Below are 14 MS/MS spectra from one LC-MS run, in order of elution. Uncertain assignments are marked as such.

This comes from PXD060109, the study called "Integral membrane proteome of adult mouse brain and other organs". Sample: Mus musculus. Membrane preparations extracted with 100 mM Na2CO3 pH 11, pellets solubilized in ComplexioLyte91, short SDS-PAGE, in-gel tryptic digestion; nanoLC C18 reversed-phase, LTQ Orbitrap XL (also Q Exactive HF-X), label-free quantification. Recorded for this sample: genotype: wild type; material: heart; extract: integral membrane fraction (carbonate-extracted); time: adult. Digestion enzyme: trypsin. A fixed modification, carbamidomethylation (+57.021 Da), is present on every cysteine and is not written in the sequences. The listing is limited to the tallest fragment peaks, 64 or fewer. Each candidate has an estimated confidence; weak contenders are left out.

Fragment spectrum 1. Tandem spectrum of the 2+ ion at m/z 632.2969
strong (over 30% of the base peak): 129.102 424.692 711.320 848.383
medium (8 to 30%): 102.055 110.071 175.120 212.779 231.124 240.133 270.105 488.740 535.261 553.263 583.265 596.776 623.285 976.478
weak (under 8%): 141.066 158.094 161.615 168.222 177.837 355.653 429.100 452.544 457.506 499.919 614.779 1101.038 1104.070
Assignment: ASEKHQNMYR
Assignment confidence: very strong
Precursor mass error: -2.7 ppm; Share of listed intensity explained: 68%; Bonds covered: 6 of 9; Protein's organism: Mus musculus; Precursor neutral mass: 1262.579 Da; Order not fixed by the main ion series: S2-E3, N7-Y9
Peak assignments:
102.06 → imm. E
110.07 → imm. H
141.07 → b2-18
158.09 → y1-17
175.12 → y1
270.11 → b3-18
424.69 → y6^2+
488.74 → y7^2+
535.26 → b5-18
553.26 → b5
583.27 → y4
596.78 → y9^2+
623.29 → precursor-18^2+
711.32 → y5
848.38 → y6
976.48 → y7

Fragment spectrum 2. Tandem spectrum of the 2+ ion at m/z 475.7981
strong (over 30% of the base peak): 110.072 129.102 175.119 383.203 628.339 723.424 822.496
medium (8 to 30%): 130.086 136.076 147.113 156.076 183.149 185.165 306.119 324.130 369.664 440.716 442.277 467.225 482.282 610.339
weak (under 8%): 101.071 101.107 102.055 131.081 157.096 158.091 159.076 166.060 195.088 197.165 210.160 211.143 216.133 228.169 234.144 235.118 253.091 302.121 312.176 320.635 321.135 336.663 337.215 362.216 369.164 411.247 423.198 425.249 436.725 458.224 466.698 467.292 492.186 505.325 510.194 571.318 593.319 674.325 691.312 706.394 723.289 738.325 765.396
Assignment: KVLQAVHR
Assignment confidence: very strong
Precursor mass error: -0.5 ppm; Share of listed intensity explained: 35%; Bonds covered: 7 of 7; Protein's organism: Mus musculus; Precursor neutral mass: 949.582 Da; Order not fixed by the main ion series: none
Peak assignments:
101.07 → imm. Q
101.11 → a1
110.07 → imm. H
158.09 → y1-17
175.12 → y1
210.16 → b2-18
211.14 → b2-17
228.17 → b2
312.18 → y2
362.22 → y6^2+
411.25 → y3
482.28 → y4
593.32 → y5-17
610.34 → y5
706.39 → y6-17
723.42 → y6
822.50 → y7
Looks chimeric with: ADHGEPIGR (2+), giving b3 324.13, y4 442.28, b5 510.19, y5 571.32, y6 628.34, y7 765.40

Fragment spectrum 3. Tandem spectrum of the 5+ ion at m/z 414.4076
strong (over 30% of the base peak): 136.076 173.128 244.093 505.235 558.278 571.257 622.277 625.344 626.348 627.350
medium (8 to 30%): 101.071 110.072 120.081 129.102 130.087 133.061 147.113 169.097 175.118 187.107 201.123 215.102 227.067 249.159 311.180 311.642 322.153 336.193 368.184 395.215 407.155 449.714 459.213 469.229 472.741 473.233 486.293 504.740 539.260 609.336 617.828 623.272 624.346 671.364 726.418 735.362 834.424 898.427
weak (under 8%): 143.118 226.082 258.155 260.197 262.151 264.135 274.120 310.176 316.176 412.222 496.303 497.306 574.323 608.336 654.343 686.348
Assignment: LCM[Oxidation]LYHPDKHRDPELK
Assignment confidence: strong
Precursor mass error: -0.7 ppm; Share of listed intensity explained: 12%; Bonds covered: 6 of 15; Protein's organism: Mus musculus; Precursor neutral mass: 2067.002 Da; Order not fixed by the main ion series: L1-C2, M3-Y5, P7-D12, P13-E14
Peak assignments:
110.07 → imm. H
129.10 → y1-18
130.09 → y1-17
136.08 → imm. Y
147.11 → y1
260.20 → y2
274.12 → b2
412.22 → y10^3+
486.29 → y4
617.83 → y10^2+
686.35 → y11^2+
Looks chimeric with: VDQYLYHM[Oxidation]R (3+), giving y1 175.12, b2 215.10, y2 322.15, y3 459.21, y4 622.28, y5 735.36, y6 898.43

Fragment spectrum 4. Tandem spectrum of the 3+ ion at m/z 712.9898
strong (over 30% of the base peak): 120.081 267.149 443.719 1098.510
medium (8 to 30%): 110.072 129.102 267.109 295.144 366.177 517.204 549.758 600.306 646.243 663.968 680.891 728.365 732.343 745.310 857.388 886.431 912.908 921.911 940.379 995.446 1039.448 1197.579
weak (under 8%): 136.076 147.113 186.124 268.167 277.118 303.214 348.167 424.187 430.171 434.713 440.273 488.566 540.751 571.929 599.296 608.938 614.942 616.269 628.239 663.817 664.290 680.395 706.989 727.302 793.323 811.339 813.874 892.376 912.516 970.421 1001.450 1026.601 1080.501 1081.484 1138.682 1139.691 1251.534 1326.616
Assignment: FFESYHEVPDGTQCHRK
Assignment confidence: very strong
Precursor mass error: -0.4 ppm; Share of listed intensity explained: 82%; Bonds covered: 15 of 16; Protein's organism: Mus musculus; Precursor neutral mass: 2135.948 Da; Order not fixed by the main ion series: G11-T12
Peak assignments:
110.07 → imm. H
120.08 → imm. F
129.10 → y1-18
136.08 → imm. Y
147.11 → y1
267.11 → internal HE
267.15 → a2
277.12 → internal FE
295.14 → b2
303.21 → y2
348.17 → internal HEV-18
366.18 → internal HEV
424.19 → b3
430.17 → internal YHE
434.71 → y7-18^2+
440.27 → y3
443.72 → y7^2+
517.20 → internal ESYH
540.75 → y9-18^2+
549.76 → y9^2+
571.93 → y14^3+
599.30 → y10^2+
600.31 → y4
614.94 → y15^3+
663.82 → y11^2+
663.97 → y16^3+
706.99 → precursor-18^3+
728.37 → y5
732.34 → y12^2+
793.32 → b6-18
811.34 → b6
813.87 → y13^2+
857.39 → y14^2+
886.43 → y7
912.91 → y15-18^2+
921.91 → y15^2+
940.38 → b7
995.45 → y16^2+
1001.45 → y8
1039.45 → b8
1080.50 → y9-18
1081.48 → y9-17
1098.51 → y9
1197.58 → y10
1251.53 → b10
1326.62 → y11

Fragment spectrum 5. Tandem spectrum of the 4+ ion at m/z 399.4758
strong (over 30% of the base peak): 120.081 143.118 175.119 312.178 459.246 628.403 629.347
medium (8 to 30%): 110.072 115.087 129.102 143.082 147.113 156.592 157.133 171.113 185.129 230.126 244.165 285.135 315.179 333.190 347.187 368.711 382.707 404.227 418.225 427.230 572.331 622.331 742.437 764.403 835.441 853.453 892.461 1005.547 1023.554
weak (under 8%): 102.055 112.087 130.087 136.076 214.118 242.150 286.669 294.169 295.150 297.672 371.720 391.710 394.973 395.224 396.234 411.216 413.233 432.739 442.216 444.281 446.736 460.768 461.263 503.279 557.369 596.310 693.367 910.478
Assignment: EKRPEAAALGLFHR
Assignment confidence: very strong
Precursor mass error: +0.1 ppm; Share of listed intensity explained: 68%; Bonds covered: 8 of 13; Protein's organism: Mus musculus; Precursor neutral mass: 1593.874 Da; Order not fixed by the main ion series: E1-E5
Peak assignments:
102.06 → a1
110.07 → imm. H
112.09 → imm. R-17
115.09 → internal AA-28
120.08 → imm. F
143.08 → internal AA
156.59 → y2^2+
157.13 → internal AL-28
175.12 → y1
185.13 → internal AL
214.12 → b5^3+
230.13 → y3^2+
285.14 → internal FH
286.67 → y4^2+
294.17 → y2-18
295.15 → y2-17
312.18 → y2
315.18 → y5^2+
347.19 → b6-18^2+
371.72 → y6^2+
382.71 → b7-18^2+
391.71 → b7^2+
394.97 → precursor-18^4+
395.22 → precursor-18^4+ isotope
396.23 → b3-18
418.23 → b8-18^2+
427.23 → b8^2+
442.22 → y3-17
459.25 → y3
503.28 → b10-18^2+
572.33 → y4
622.33 → b5-18
629.35 → y5
693.37 → b6-18
742.44 → y6
764.40 → b7-18
835.44 → b8-18
853.45 → b8
1005.55 → b10-18
1023.55 → b10
Looks chimeric with: AVAISLPK (2+), giving y1 147.11, b2 171.11, b3 242.15, y2 244.17, y4 444.28, y5 557.37, y6 628.40

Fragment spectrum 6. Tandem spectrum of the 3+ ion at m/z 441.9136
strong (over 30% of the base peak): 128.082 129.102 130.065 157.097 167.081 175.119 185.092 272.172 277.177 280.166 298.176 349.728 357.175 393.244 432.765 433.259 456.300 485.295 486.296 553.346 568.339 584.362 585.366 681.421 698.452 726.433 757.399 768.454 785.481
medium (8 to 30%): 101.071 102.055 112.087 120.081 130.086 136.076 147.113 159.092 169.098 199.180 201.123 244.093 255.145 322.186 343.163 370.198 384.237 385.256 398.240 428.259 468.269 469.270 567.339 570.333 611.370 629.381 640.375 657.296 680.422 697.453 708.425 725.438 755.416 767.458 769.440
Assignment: LDQVVESPAIPR
Assignment confidence: very strong
Precursor mass error: -0.3 ppm; Share of listed intensity explained: 20%; Bonds covered: 6 of 11; Protein's organism: Mus musculus; Precursor neutral mass: 1322.719 Da; Order not fixed by the main ion series: L1-Q3, V4-E6, P8-A9
Peak assignments:
101.07 → imm. Q
102.06 → imm. E
112.09 → imm. R-17
175.12 → y1
201.12 → a2
255.15 → y2-17
272.17 → y2
277.18 → y5^2+
357.18 → b3
385.26 → y3
553.35 → y5
640.38 → y6

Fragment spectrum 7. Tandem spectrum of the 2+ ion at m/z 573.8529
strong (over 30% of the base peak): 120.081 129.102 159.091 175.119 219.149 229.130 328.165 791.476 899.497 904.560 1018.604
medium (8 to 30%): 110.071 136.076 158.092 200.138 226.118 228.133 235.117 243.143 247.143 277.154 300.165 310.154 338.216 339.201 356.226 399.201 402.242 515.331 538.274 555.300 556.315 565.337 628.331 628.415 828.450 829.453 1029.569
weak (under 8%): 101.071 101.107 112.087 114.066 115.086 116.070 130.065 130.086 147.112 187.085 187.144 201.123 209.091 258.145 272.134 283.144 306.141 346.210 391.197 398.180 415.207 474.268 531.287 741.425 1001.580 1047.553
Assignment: KNLYLLLNR
Assignment confidence: very strong
Precursor mass error: -0.7 ppm; Share of listed intensity explained: 44%; Bonds covered: 7 of 8; Protein's organism: Mus musculus; Precursor neutral mass: 1145.691 Da; Order not fixed by the main ion series: L7-N8
Peak assignments:
101.11 → a1
112.09 → imm. R-17
136.08 → imm. Y
158.09 → y1-17
175.12 → y1
200.14 → internal NL-28
226.12 → b2-17
228.13 → internal NL
243.14 → b2
272.13 → y2-17
277.15 → internal LY
338.22 → b3-18
339.20 → b3-17
356.23 → b3
391.20 → internal NLY
402.24 → y3
515.33 → y4
565.34 → precursor-17^2+
628.42 → y5
791.48 → y6
904.56 → y7
1001.58 → y8-17
1018.60 → y8

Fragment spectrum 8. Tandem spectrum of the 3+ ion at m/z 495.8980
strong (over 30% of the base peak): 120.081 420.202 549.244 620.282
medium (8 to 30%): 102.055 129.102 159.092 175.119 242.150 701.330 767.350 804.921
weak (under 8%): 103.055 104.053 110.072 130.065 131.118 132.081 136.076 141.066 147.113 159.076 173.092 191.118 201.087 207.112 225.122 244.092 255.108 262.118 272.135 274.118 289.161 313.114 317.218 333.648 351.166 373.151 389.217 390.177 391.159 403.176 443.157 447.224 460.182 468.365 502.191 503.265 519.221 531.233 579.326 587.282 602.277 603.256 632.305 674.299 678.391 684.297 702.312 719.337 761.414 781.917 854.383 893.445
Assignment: IQFNESFAEMNR
Assignment confidence: very strong
Precursor mass error: +0.2 ppm; Share of listed intensity explained: 74%; Bonds covered: 10 of 11; Protein's organism: Mus musculus; Precursor neutral mass: 1484.672 Da; Order not fixed by the main ion series: I1-Q2
Peak assignments:
102.06 → imm. E
104.05 → imm. M
120.08 → imm. F
173.09 → internal AE-28
175.12 → y1
201.09 → internal AE
225.12 → b2-17
242.15 → b2
244.09 → internal NE
262.12 → internal FN
272.14 → y2-17
289.16 → y2
373.15 → internal FNE-18
389.22 → b3
390.18 → internal QFN
391.16 → internal FNE
403.18 → y3-17
420.20 → y3
503.27 → b4
519.22 → internal QFNE
531.23 → y4-18
549.24 → y4
602.28 → y5-18
603.26 → y5-17
620.28 → y5
632.31 → b5
701.33 → b6-18
702.31 → b6-17
719.34 → b6
767.35 → y6
854.38 → y7

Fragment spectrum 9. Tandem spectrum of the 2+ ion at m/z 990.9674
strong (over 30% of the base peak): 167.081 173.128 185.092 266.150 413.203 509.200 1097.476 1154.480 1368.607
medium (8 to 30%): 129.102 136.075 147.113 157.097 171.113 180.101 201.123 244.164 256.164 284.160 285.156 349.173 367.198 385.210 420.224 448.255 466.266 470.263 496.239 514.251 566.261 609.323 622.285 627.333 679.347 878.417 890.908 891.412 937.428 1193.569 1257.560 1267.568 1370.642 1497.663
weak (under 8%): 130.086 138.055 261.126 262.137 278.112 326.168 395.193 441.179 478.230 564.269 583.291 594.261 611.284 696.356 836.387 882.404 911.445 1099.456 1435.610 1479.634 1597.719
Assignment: GLNYYLPM[Oxidation]VEEGEPEPK
Assignment confidence: strong
Precursor mass error: +0.8 ppm; Share of listed intensity explained: 17%; Bonds covered: 7 of 16; Protein's organism: Mus musculus; Precursor neutral mass: 1979.920 Da; Order not fixed by the main ion series: G1-L2, P7-E13, P14-E15
Peak assignments:
129.10 → y1-18
130.09 → y1-17
136.08 → imm. Y
147.11 → y1
171.11 → b2
244.16 → y2
285.16 → b3
470.26 → y4
583.29 → a5
594.26 → b5-17
611.28 → b5
1193.57 → y11-64
1257.56 → y11
1370.64 → y12

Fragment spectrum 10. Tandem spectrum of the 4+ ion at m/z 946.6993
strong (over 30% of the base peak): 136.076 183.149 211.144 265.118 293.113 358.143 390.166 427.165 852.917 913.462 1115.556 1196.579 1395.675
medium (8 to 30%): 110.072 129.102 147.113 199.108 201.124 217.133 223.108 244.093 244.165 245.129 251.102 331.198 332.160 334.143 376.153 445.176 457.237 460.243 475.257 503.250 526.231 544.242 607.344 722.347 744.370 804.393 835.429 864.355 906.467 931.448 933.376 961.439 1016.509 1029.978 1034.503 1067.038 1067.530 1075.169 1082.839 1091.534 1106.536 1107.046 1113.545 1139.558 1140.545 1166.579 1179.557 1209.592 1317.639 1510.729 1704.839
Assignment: YEPIPFSASMNESTPTGITDHIAQGPEPNLEESPK
Assignment confidence: strong
Precursor mass error: +1.6 ppm; Share of listed intensity explained: 62%; Bonds covered: 15 of 34; Protein's organism: Mus musculus; Precursor neutral mass: 3782.768 Da; Order not fixed by the main ion series: Y1-E2, P5-E12, S13-T14, P15-T16, G17-I18, T19-I22, A23-Q24, P26-E27, P28-E31
Peak assignments:
110.07 → imm. H
129.10 → y1-18
136.08 → imm. Y
147.11 → y1
183.15 → internal PI-28
199.11 → internal TP
211.14 → internal PI
217.13 → internal PF-28
244.09 → internal NE
244.17 → y2
245.13 → internal PF
265.12 → a2
293.11 → b2
331.20 → y3
332.16 → internal PFS
390.17 → b3
457.24 → y8^2+
460.24 → y4
475.26 → a4
503.25 → b4
913.46 → y8
931.45 → y17^2+
1016.51 → y19^2+
1107.05 → y21-17^2+
1115.56 → y21^2+
1139.56 → y10
1179.56 → y11-17
1196.58 → y11
1209.59 → y23^2+
1395.68 → y13

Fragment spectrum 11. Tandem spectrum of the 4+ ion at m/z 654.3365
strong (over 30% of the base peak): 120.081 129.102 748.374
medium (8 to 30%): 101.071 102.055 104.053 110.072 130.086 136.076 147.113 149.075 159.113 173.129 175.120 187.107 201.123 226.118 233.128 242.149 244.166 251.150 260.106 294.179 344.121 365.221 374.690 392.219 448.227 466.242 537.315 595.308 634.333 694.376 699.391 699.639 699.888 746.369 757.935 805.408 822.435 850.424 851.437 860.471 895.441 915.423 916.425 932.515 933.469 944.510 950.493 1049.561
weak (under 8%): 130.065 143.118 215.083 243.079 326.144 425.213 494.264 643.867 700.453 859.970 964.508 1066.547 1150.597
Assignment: LHGGTPANFLDVGGGATVQQVTEAFK
Assignment confidence: very strong
Precursor mass error: -0.7 ppm; Share of listed intensity explained: 54%; Bonds covered: 14 of 25; Protein's organism: Mus musculus; Precursor neutral mass: 2613.317 Da; Order not fixed by the main ion series: L1-H2, G3-T5, P6-A7, L10-T17
Peak assignments:
101.07 → imm. Q
102.06 → imm. E
110.07 → imm. H
120.08 → imm. F
129.10 → y1-18
130.09 → y1-17
147.11 → y1
173.13 → internal TV-28
201.12 → internal TV
251.15 → b2
294.18 → y2
365.22 → y3
374.69 → b8^2+
448.23 → b9^2+
466.24 → b5
494.26 → y4
595.31 → y5
634.33 → b7
694.38 → y6
748.37 → b8
805.41 → y7-17
822.44 → y7
851.44 → y17-18^2+
895.44 → b9
933.47 → y8-17
950.49 → y8
1049.56 → y9

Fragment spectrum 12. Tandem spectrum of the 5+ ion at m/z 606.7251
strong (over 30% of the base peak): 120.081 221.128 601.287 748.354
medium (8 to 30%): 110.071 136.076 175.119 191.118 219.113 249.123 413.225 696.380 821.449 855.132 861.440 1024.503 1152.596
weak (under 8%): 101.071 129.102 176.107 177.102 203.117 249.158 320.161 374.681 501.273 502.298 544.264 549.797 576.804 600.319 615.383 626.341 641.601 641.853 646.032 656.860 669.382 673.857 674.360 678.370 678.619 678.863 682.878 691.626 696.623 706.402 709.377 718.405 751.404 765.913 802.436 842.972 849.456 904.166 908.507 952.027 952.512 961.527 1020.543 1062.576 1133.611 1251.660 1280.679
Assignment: TFAFTGPNRYLLFHLVKYIFGMTHR
Assignment confidence: very strong
Precursor mass error: -0.2 ppm; Share of listed intensity explained: 74%; Bonds covered: 16 of 24; Protein's organism: Mus musculus; Precursor neutral mass: 3028.589 Da; Order not fixed by the main ion series: T1-F2, P7-F13, T23-H24
Peak assignments:
110.07 → imm. H
120.08 → imm. F
136.08 → imm. Y
175.12 → y1
191.12 → internal FA-28
219.11 → internal FA
221.13 → a2
249.12 → b2
320.16 → b3
374.68 → y6^2+
413.23 → y3
501.27 → y12^3+
544.26 → y4
576.80 → y9^2+
601.29 → y5
626.34 → y10^2+
669.38 → b17^3+
674.36 → y11-17^2+
682.88 → y11^2+
748.35 → y6
751.40 → y12^2+
802.44 → y19^3+
821.45 → y20^3+
855.13 → y21^3+
861.44 → y7
904.17 → y22^3+
952.51 → b24^3+
1024.50 → y8
1152.60 → y9
1251.66 → y10

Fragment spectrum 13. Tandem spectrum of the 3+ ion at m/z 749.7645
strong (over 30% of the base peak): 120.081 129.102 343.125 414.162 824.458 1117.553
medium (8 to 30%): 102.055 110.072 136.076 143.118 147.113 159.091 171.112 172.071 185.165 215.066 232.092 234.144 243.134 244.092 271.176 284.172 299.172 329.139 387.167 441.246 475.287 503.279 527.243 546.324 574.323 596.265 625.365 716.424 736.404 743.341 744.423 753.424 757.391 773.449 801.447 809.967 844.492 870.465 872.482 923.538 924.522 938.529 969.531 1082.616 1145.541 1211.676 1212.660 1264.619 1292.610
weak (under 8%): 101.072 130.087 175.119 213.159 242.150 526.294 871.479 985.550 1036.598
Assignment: [Gln->pyro-Glu]-QFQLKEIVLELVAQVLEHK
Assignment confidence: very strong
Precursor mass error: +1.9 ppm; Share of listed intensity explained: 38%; Bonds covered: 13 of 18; Protein's organism: Mus musculus; Precursor neutral mass: 2246.272 Da; Order not fixed by the main ion series: Q1-Q3, L4-E6, L16-E17
Peak assignments:
101.07 → imm. Q
102.06 → imm. E
110.07 → imm. H
120.08 → imm. F
129.10 → y1-18
130.09 → y1-17
147.11 → y1
284.17 → y2
299.17 → internal VAQ
387.17 → b3
526.29 → y4
574.32 → y10-18^2+
625.37 → y5
736.40 → y6-17
753.42 → y6
757.39 → b6
824.46 → y7
870.47 → b7
923.54 → y8
969.53 → b8
1036.60 → y9
1082.62 → b9
1211.68 → b10

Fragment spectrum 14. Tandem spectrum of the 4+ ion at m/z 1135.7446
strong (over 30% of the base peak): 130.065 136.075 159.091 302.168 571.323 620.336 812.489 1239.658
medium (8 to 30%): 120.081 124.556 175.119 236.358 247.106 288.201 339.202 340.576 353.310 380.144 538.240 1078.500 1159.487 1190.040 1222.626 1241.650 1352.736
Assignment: TM[Oxidation]GHQWYWSYEYTDYEDLCFDSYMIPTNDLKPGELR
Assignment confidence: weak
Precursor neutral mass: 4538.949 Da
Peak assignments:
120.08 → imm. F
136.08 → imm. Y
159.09 → imm. W
175.12 → y1
288.20 → y2
380.14 → internal SYE
571.32 → y5
620.34 → y11^2+
812.49 → y7
1078.50 → y18^2+
1222.63 → y11-17
1239.66 → y11
1352.74 → y12